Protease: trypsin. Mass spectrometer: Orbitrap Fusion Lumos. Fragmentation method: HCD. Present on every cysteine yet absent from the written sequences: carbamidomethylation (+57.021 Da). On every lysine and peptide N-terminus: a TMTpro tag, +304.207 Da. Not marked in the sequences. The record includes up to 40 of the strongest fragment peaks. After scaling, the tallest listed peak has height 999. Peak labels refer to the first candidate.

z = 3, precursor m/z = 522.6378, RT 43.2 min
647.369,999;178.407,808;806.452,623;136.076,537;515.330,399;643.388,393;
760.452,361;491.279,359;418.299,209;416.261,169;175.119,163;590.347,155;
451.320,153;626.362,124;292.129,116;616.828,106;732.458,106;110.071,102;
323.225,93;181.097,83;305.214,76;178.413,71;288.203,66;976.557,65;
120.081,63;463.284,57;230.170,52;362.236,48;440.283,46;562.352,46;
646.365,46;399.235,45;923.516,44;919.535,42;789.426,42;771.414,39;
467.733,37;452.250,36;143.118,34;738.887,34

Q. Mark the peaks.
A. 136.076: Imm-Y | 175.119: y1 | 288.203: y2 | 292.129: int(YQ) | 305.214: whole tag | 362.236: b1 | 399.235: y3-NH3 | 416.261: y3 | 463.284: a2 | 491.279: b2 | 515.330: y4 | 562.352: a3 | 590.347: b3 | 626.362: y5-NH3 | 643.388: y5 | 647.369: b4 | 732.458: a5 | 760.452: b5 | 789.426: y6-NH3 | 806.452: y6 | 919.535: y7 | 923.516: b6 | 976.557: y8

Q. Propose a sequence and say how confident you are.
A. GEVGIYQVQLR [very high]

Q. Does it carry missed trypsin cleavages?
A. The peptide contains none.

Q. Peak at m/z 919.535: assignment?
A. Ion: y7. m/z: 919.535. Corresponds to the last 7 residues (IYQVQLR), charge 1+.